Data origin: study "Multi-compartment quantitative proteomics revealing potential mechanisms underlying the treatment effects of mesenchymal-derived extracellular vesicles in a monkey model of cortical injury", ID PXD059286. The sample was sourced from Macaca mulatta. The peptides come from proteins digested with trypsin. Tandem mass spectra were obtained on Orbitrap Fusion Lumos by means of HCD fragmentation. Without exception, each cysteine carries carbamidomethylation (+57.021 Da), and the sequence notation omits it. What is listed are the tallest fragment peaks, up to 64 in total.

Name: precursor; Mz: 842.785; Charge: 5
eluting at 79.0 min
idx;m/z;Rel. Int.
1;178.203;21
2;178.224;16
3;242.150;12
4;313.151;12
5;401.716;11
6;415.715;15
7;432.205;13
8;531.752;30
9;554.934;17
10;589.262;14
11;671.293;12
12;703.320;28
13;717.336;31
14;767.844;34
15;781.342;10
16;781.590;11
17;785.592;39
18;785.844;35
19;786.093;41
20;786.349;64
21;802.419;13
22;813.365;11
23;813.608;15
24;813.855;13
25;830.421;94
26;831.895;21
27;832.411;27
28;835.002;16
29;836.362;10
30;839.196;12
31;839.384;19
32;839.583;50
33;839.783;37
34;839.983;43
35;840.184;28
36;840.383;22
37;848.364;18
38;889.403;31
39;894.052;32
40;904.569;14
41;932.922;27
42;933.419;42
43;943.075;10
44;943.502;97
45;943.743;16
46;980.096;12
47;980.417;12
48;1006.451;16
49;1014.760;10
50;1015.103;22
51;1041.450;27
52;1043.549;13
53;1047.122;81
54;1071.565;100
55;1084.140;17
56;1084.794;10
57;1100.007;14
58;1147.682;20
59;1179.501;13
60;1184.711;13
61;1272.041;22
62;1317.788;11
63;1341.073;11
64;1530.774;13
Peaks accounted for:
* 432.21 = y3 +PCR
* 531.75 = y8++
* 589.26 = y9++ +D
* 703.32 = y11++ +VE
* 767.84 = y12++ +E
* 831.90 = y13++ +K
* 554.93 = y13+++
* 889.40 = y14++ +D
* 932.92 = y15++ +S
* 1006.45 = y16++ +F
* 786.35 = y19+++ +ACN
* 1272.04 = y21++ +GE
* 848.36 = y21+++
* 894.05 = y22+++ +H
* 943.08 = y23+++ +F
* 1014.76 = y25+++ +SQ
* 1047.12 = y26+++ +P
* 717.34 = b5
* 830.42 = b6 +L
* 415.72 = b6++
* 943.50 = b7 +L
* 1071.57 = b8 +Q
* 1530.77 = b12
* 1100.01 = b18++
* 839.20 = precursor-H2O^5
* 839.38 = precursor-NH3^5
* 242.15 = int(LQ)
* 313.15 = int(QPS)
* 839.58 = precursor-NH3^5 13C
* 839.78 = precursor-NH3^5 13C2
* 839.98 = precursor-NH3^5 13C3
* 933.42 = y15++ 13C
Proposed sequence: YRYAYLLQPSQFHGEACNFSDKEVEDCVTNRPCR
Est. probability: 0.99
Mods: only the fixed ones
Calculated monoisotopic mass: 4208.8891 Da
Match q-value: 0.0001
Protein: Complement component C8 beta chain (EGK_00817, G7MH97)
Residues: 84-117
Species: Macaca mulatta
Measured neutral mass: 4208.889 Da
Residues the ladder does not order: Y1-Y5, S10-Q11, G14-E15, A16-N18, V24-E25, C27-R31, P32-R34
Likely interfering peptide: VGLVAVDKGVFVLNKK, 2+, precursor 843.52. Ions: y8 904.57, y10 1147.68, b12 1184.71, y12 1317.79